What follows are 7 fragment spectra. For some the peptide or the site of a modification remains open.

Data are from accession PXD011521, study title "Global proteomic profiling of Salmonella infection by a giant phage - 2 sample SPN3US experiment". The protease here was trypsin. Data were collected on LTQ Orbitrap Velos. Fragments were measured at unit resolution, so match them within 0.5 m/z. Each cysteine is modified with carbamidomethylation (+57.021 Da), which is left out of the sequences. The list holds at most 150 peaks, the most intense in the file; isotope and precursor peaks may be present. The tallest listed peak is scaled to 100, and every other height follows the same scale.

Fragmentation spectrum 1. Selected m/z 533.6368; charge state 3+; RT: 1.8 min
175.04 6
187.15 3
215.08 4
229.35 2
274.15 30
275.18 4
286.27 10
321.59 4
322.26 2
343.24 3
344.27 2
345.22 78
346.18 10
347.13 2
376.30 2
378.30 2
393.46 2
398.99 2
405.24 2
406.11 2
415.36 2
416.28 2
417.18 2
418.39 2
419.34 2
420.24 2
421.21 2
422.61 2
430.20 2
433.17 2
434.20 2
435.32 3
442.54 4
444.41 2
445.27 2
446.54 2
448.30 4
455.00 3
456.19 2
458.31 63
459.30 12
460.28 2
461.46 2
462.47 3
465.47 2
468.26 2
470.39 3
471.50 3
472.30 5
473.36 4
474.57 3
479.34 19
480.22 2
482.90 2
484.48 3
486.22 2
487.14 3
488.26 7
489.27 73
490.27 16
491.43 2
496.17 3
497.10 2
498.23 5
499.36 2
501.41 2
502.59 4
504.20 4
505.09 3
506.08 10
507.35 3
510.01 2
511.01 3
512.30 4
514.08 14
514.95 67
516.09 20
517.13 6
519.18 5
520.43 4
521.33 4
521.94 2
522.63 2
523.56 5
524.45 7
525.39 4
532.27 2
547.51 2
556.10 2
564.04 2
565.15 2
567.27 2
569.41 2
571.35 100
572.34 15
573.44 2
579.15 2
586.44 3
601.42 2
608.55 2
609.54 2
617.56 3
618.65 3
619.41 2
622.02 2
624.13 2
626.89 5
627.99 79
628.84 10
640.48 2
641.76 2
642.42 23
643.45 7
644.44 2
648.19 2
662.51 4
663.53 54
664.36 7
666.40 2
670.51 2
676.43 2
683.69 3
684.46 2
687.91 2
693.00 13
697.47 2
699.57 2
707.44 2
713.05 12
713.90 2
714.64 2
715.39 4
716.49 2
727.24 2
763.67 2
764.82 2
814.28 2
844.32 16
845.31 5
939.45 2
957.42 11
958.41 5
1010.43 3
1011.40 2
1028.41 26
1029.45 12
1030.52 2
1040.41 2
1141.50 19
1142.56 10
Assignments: none made
Candidate peptides: not identified

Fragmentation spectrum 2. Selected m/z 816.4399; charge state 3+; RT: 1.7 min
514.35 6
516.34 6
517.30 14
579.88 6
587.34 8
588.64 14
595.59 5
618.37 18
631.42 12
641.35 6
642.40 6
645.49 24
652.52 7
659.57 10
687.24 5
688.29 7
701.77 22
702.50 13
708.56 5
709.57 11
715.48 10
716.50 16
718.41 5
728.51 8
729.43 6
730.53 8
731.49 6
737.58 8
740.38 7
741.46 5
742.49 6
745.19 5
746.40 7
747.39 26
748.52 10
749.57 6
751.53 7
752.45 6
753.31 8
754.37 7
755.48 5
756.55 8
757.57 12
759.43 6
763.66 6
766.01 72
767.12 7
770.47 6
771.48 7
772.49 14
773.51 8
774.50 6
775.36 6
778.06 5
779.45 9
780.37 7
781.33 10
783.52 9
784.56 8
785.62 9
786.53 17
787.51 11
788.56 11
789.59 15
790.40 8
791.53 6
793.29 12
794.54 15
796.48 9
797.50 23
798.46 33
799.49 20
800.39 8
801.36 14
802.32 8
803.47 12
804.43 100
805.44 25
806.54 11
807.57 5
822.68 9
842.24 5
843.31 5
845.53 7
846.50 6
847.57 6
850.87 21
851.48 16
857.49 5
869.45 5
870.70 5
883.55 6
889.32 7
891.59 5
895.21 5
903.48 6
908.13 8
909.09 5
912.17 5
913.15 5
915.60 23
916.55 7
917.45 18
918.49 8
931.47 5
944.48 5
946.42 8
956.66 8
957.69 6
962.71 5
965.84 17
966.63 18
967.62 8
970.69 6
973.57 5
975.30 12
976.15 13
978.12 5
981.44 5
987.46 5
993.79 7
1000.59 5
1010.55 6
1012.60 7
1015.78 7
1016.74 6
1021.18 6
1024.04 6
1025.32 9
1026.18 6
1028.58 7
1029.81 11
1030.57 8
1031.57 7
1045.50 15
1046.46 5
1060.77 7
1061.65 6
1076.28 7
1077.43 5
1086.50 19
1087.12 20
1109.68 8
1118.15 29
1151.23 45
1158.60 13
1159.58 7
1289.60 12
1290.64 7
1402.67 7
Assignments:
y4 517.30
y5 +T 618.37
y6 +E 747.39
y7 +G 804.43
y8 +L 917.45
y9 +Q 1045.50
y10 +L 1158.60
y17^2 976.15
y20^2 +NAV 1118.15
b8 869.45
b12 1289.60
b12^2 645.49
b14^2 +LQ 766.01
b15^2 +L 822.68
b17^2 +GE 915.60
b20^2 +TQI 1086.50
b21^2 +E 1151.23
y6 M+1 748.52
y7 M+1 805.44
y8 M+1 918.49
y9 M+1 1046.46
b12 M+1 1290.64
Candidate peptides:
1. LVNAVQQ[Deamidated]DVHAILQLGETQIEK [0.35]
2. LVN[Deamidated]AVQQDVHAILQLGETQIEK [0.35]
3. LVNAVQ[Deamidated]QDVHAILQLGETQIEK [0.25]

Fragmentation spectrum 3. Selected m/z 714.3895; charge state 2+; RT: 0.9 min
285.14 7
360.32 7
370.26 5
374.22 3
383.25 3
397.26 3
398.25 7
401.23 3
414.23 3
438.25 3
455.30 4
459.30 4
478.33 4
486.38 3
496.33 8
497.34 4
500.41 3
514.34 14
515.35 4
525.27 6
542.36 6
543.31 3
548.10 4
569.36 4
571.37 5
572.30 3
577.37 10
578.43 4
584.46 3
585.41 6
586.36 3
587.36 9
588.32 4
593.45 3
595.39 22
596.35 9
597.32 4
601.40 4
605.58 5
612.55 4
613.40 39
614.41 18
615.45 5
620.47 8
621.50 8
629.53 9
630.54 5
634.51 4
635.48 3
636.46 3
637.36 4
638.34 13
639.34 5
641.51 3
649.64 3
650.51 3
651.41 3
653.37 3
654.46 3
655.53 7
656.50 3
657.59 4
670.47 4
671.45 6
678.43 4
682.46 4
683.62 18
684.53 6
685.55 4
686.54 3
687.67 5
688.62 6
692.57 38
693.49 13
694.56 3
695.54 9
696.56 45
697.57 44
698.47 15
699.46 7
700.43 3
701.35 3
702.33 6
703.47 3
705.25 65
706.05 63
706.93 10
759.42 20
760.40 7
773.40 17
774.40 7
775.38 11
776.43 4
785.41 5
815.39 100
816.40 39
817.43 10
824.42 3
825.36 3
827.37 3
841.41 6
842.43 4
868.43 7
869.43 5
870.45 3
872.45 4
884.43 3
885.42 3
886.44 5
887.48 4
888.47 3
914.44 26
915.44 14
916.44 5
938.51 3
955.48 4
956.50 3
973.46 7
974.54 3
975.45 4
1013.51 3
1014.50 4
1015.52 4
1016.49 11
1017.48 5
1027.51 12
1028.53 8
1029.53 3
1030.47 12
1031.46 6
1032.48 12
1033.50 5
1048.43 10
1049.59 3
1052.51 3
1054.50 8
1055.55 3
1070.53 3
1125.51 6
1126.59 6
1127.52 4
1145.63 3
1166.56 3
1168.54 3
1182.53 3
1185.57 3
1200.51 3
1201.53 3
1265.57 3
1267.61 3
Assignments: none made
Candidate peptides: not identified

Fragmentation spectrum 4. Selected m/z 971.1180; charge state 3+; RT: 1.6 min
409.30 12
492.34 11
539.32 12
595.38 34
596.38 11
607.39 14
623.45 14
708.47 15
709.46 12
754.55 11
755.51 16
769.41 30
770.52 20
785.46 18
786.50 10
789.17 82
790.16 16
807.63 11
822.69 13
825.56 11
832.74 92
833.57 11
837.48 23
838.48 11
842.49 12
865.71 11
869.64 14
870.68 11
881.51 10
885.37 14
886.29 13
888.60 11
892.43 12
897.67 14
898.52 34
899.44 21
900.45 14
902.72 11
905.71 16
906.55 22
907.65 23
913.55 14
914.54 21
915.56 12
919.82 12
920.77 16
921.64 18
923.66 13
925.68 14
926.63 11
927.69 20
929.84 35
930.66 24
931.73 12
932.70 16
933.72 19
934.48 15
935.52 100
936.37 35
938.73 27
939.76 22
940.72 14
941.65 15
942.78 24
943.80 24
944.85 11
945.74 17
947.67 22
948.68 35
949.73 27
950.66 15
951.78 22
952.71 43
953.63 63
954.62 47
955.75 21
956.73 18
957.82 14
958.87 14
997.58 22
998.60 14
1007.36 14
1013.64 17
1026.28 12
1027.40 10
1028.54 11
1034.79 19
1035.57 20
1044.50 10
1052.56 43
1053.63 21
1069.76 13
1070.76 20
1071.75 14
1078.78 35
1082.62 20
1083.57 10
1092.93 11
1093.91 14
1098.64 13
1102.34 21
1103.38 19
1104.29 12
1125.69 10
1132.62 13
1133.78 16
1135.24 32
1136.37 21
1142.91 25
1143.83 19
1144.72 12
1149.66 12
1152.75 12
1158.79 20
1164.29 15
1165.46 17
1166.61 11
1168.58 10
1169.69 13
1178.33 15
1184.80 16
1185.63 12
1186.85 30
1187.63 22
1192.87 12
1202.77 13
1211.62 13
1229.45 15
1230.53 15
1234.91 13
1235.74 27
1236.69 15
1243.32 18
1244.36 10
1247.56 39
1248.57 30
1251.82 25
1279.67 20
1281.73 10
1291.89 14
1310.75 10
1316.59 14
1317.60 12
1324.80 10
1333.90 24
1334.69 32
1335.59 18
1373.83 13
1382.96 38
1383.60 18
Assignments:
y3 +YVK 409.30
y5 +GE 595.38
y6 +L 708.47
y7 +E 837.48
y9 +SQ 1052.56
y14^2 789.17
y15^2 +S 832.74
y16^2 +F 906.55
y20^2 1078.78
y25^2 1382.96
b4 539.32
b6 +SE 755.51
b7 +S 842.49
b11 1247.56
b12 +S 1334.69
y19^2 or y9-NH3 1035.57
y5 M+1 596.38
y7 M+1 838.48
y9 M+1 1053.63
b11 M+1 1248.57
b12 M+1 1335.59
Candidate peptides:
1. FDYLSESGSNFSPSLN[Deamidated]LSQELGEYVK [0.45]
2. FDYLSESGSNFSPSLNLSQELGEYVK selected as M+1 [0.20]
3. FDYLSESGSN[Deamidated]FSPSLNLSQELGEYVK [0.10]

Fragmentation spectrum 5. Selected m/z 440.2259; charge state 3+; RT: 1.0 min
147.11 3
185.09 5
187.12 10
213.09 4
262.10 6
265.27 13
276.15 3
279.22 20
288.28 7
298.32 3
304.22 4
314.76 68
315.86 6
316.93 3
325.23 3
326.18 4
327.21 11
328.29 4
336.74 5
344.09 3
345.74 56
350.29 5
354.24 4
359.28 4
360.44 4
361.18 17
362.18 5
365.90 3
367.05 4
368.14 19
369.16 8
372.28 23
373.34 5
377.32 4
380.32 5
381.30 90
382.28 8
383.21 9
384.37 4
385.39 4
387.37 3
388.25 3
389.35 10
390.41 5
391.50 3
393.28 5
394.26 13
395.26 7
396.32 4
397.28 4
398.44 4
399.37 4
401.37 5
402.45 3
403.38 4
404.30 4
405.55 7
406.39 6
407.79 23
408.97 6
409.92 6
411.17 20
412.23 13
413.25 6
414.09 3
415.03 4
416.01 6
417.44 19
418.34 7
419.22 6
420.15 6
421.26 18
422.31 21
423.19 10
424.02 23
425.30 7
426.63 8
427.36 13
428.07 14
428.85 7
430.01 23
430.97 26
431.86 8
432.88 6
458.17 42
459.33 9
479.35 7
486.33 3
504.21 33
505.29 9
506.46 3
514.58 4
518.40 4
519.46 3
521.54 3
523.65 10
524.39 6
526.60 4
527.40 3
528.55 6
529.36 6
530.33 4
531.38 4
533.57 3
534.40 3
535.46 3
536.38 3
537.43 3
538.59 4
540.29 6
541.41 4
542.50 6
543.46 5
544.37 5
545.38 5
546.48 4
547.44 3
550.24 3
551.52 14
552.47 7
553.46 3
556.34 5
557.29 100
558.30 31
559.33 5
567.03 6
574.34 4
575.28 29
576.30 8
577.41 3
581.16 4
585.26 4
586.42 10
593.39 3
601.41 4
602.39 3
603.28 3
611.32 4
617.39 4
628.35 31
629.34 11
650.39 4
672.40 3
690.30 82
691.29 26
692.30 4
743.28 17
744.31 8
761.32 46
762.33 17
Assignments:
y1 +K 147.11
y2 +E 276.15
y3 +L 389.35
y4 +D 504.21
y5 +A 575.28
y6 +D 690.30
y6^2 345.74
y7 +A 761.32
y7^2 381.30
y8^2 +V 430.97
b2 +FN 262.10
b3 +V 361.18
b4 +P 458.17
b5 +V 557.29
b6 +A 628.35
b6^2 314.76
b7 +D 743.28
b8^2 +A 407.79
b7^2 or y7-H2O^2 372.28
b3 M+1 362.18
b4 M+1 459.33
y4 M+1 505.29
b5 M+1 558.30
y5 M+1 576.30
b6 M+1 629.34
y6 M+1 691.29
y7 M+1 762.33
Candidate peptides:
1. FNVPVADADLEK selected as M+1 [0.50]
2. FNVPVADADIEK selected as M+1 [0.50]

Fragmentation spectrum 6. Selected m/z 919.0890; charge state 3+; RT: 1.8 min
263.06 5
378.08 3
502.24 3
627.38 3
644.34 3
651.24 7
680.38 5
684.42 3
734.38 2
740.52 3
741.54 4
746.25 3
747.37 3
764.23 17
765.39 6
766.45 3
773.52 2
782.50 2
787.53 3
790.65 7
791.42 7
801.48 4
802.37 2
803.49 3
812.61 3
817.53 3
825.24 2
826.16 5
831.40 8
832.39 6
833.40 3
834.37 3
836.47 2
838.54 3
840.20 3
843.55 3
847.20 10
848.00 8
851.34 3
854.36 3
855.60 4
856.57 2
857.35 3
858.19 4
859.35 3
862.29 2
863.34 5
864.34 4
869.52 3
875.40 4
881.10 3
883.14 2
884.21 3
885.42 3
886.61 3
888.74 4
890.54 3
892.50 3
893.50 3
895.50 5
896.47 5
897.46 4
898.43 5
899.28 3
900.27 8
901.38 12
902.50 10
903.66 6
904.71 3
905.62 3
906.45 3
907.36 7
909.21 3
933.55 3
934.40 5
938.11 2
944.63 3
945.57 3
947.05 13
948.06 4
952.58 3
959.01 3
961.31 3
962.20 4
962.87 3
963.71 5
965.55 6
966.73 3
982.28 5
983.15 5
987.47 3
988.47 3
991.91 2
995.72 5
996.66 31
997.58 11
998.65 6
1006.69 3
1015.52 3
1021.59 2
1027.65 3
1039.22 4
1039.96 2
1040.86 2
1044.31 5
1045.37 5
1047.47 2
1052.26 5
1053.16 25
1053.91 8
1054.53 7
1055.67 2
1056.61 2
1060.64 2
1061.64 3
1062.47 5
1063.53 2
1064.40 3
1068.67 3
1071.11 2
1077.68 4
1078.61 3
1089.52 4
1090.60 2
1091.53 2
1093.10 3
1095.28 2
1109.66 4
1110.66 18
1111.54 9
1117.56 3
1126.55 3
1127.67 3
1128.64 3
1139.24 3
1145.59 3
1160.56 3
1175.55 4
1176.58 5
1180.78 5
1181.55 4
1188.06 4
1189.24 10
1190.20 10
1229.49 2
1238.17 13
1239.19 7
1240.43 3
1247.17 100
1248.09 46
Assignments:
y6 651.24
y7 +L 764.23
y11 1175.55
b15^2 847.20
b17^2 +QA 947.05
b18^2 +V 996.66
b19^2 +L 1053.16
b20^2 +D 1110.66
b23^2 +GTD 1247.17
b23-H2O^2 1238.17
y7 M+1 765.39
Candidate peptides:
1. YHTDDNN[Deamidated]HQGALNVIQAVLDGTDPF [0.35]
2. YHTDDN[Deamidated]NHQGALNVIQAVLDGTDPF [0.35]
3. YHTDDNNHQ[Deamidated]GALNVIQAVLDGTDPF [0.20]
4. YHTDDNNHQGALN[Deamidated]VIQAVLDGTDPF [0.05]

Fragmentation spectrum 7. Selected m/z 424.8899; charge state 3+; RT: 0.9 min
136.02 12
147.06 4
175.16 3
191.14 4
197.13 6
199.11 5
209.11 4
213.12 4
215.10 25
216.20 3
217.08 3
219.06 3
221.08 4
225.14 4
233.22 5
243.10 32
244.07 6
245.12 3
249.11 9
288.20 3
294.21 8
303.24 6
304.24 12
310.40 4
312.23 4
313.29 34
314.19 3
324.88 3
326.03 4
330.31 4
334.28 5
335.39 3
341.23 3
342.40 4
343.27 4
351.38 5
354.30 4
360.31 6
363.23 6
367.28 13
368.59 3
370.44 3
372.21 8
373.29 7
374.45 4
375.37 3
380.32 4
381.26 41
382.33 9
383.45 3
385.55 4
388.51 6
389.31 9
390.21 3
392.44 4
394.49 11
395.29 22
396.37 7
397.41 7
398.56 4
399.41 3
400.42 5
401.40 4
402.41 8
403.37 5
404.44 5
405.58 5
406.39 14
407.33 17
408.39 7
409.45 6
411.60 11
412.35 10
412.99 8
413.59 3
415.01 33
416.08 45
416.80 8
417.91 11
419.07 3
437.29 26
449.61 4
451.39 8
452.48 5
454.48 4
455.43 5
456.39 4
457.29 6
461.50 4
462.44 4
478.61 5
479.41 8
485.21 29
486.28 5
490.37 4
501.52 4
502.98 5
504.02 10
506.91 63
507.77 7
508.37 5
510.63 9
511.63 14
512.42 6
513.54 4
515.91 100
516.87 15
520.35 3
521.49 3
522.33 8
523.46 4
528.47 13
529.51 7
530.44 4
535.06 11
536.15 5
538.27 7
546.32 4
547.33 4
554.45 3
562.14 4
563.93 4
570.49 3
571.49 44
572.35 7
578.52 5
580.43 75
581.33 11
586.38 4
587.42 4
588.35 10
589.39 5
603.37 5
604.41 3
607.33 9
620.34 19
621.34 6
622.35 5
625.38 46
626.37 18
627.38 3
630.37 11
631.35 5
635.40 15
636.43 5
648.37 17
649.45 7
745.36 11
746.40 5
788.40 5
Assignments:
y3 +PHK 381.26
y4 +F 528.47
y5 +P 625.38
y5^2 313.29
y6 +Y 788.40
y7^2 +L 451.39
y8^2 +Q[Deamidated] 515.91
y9^2 +E 580.43
b2 +IE 243.10
b3 +Q[Deamidated] 372.21
b4 +L 485.21
b5 +Y 648.37
b6 +P 745.36
y9-H2O^2 571.49
b5-H2O 630.37
a2 215.10
imm. Y 136.02
y3 M+1 382.33
b4 M+1 486.28
y5 M+1 626.37
b5 M+1 649.45
b6 M+1 746.40
Candidate peptides:
1. IEQ[Deamidated]LYPFPHK [0.99]
Formula: C62H89N13O16; Order taken from the database: P8-K10